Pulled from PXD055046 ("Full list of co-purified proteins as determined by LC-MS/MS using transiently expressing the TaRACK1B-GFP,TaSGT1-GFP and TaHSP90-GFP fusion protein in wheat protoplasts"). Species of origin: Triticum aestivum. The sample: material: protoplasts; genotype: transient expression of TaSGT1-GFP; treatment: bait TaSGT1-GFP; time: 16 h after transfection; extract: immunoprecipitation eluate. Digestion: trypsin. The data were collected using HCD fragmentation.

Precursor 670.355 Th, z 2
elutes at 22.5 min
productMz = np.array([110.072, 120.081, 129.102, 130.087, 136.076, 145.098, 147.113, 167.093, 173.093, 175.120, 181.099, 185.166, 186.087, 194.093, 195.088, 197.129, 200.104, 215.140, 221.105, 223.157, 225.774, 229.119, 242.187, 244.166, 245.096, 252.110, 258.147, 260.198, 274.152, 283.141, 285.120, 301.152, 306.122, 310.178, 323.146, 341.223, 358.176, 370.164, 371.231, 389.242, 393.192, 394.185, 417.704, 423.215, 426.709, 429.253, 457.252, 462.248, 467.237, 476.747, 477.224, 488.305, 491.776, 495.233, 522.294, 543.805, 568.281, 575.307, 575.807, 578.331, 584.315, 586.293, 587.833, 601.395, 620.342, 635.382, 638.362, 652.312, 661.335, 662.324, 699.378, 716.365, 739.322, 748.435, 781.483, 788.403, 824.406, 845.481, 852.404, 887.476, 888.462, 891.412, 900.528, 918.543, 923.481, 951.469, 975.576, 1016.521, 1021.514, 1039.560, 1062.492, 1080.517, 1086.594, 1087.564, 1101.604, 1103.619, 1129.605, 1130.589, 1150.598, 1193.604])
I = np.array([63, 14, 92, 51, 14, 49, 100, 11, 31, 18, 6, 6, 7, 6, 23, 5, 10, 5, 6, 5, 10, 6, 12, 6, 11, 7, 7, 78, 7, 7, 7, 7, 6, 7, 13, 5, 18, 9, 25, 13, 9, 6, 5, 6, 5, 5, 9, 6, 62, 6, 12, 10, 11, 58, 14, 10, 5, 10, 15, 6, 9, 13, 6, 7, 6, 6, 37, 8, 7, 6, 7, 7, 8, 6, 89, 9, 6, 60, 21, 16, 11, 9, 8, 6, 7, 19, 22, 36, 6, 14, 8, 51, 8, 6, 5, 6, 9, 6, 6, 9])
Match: TAQGHPM[+15.9949]LVELK
Estimated confidence: 0.99
Not ruled out: none
Mods: oxidation on M7
Formula: C58H98N16O18S
Monoisotopic mass: 1338.6966 Da
Source protein: U6 snRNA-associated Sm-like protein LSm4 (LSM4, A0A9R1F601)
Protein positions: 9-20
Protein's organism: Triticum aestivum
Neutral mass: 1338.695 Da
Residues the ladder does not order: T1-A2
Explained peaks: 110.072 imm H, 129.102 y1-18, 130.087 y1-17, 145.098 a2, 147.113 y1, 167.093 int GH-28, 173.093 b2, 186.087 int QG, 195.088 int GH, 200.104 int AQ, 229.119 int VE, 242.187 y2-18, 245.096 int PM[+15.9949], 260.198 y2, 283.141 b3-18, 301.152 b3, 323.146 int QGH, 358.176 b4, 370.164 b7(2+), 371.231 y3-18, 389.242 y3, 394.185 int AQGH, 417.704 b8-18(2+), 426.709 b8(2+), 457.252 int PM[+15.9949]LV, 467.237 b9-18(2+), 477.224 b5-18, 488.305 y4, 491.776 y8(2+), 495.233 b5, 575.307 y10-18(2+), 575.807 y10-17(2+), 584.315 y10(2+), 586.293 int PM[+15.9949]LVE, 601.395 y5, 638.362 precursor-64(2+), 699.378 int PM[+15.9949]LVEL, 739.322 b7, 748.435 y6, 781.483 y7-64, 788.403 b8-64, 824.406 a8, 845.481 y7, 852.404 b8, 887.476 b9-64, 918.543 y8-64, 923.481 a9, 951.469 b9, 1016.521 b10-64, 1039.560 y9, 1080.517 b10, 1103.619 y10-64, 1129.605 b11-64, 1150.598 y10-17, 1193.604 b11